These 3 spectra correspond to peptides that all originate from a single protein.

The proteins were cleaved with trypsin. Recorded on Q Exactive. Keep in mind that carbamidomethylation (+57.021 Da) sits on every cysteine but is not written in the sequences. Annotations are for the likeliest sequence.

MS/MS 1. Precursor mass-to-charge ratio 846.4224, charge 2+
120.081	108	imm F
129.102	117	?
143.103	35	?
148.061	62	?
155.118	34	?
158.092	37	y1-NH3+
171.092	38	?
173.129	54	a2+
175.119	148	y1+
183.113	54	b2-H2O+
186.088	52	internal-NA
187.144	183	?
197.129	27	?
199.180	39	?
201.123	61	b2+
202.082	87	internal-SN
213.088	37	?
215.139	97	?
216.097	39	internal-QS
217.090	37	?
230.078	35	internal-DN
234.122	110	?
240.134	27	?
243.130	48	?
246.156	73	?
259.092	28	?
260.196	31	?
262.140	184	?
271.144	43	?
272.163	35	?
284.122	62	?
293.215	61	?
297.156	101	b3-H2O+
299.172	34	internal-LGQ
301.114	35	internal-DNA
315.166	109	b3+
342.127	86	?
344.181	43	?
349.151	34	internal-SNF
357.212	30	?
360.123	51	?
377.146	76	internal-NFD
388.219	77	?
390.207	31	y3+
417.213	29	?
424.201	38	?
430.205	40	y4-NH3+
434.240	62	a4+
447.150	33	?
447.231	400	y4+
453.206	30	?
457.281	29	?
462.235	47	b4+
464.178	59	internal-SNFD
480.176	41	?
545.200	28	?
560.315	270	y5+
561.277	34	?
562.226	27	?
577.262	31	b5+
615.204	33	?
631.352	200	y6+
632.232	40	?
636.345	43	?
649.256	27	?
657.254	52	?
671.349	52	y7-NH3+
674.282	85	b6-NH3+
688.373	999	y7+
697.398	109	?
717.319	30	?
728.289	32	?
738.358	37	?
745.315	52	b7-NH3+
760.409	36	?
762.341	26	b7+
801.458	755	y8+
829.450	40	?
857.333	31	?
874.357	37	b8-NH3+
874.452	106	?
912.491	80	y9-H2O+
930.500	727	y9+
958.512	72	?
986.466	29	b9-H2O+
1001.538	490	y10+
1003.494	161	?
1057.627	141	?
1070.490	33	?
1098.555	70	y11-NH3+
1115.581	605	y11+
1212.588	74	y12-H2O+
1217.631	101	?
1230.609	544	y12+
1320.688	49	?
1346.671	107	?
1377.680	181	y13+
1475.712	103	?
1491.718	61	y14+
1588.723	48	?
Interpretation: LSNFDNAELGALGQSR (secure, 99%)

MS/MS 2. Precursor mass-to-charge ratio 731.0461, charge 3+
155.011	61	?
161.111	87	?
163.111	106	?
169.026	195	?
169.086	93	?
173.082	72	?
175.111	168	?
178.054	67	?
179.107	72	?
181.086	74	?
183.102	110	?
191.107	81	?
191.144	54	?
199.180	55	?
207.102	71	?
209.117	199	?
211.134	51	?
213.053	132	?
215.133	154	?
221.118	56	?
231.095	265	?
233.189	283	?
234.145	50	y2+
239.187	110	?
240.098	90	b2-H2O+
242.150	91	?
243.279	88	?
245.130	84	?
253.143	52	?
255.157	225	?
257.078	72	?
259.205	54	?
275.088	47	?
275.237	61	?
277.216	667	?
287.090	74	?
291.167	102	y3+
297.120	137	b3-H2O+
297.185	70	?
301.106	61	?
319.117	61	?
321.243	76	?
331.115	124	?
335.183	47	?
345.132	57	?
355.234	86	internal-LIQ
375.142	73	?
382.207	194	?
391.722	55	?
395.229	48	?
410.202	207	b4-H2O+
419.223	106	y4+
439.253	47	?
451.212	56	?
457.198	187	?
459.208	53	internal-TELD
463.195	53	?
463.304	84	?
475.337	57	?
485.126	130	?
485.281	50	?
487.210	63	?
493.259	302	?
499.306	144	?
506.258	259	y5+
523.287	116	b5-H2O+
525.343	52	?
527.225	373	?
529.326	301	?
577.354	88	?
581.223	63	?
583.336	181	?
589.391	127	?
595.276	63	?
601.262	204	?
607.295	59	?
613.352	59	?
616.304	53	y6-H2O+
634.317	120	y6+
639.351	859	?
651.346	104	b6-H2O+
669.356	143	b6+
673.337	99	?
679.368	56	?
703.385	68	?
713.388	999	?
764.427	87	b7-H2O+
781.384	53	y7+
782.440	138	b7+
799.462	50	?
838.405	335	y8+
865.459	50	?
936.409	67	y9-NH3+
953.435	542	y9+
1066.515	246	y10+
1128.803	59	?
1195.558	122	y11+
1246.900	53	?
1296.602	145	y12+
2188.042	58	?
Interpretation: EQGLIQILTELDGFQSQGSK (secure, 99%)

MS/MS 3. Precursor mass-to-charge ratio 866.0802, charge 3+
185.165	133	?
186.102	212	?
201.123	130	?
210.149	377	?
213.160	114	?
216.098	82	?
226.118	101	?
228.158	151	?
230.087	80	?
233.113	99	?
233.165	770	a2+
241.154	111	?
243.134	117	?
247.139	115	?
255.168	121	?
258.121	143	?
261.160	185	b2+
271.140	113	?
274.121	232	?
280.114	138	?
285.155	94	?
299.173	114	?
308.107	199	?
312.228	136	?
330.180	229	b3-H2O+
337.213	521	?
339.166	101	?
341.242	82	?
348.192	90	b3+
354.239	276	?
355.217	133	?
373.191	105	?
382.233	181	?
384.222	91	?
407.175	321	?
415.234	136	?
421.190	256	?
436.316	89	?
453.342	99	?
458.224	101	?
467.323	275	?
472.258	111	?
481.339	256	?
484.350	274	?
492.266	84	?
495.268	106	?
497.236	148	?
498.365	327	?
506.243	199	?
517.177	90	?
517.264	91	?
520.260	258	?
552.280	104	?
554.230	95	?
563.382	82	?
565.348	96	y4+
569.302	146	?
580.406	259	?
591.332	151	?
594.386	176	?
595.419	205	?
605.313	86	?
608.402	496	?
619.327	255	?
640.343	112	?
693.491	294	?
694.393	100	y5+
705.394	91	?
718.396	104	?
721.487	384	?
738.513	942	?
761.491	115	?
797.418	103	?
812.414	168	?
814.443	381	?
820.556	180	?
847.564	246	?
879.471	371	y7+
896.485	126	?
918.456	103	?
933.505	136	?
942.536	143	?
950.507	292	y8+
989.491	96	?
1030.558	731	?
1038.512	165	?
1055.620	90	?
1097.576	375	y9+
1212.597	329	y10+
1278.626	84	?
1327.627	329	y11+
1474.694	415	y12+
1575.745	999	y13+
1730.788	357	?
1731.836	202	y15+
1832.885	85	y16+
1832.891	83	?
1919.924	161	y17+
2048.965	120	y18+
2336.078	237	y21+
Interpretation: FISAEESTGVTFDDFAGQEYVKR (secure, 99%)

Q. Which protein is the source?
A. AAA+ ATPase domain-containing protein (LOC112281625, A0A2K1KMS1, Physcomitrium patens).

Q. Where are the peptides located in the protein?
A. LSNFDNAELGALGQSR (363-378), FISAEESTGVTFDDFAGQEYVKR (381-403), EQGLIQILTELDGFQSQGSK (514-533).

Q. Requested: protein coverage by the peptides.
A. Coverage by residue: 59 of 930 (6%).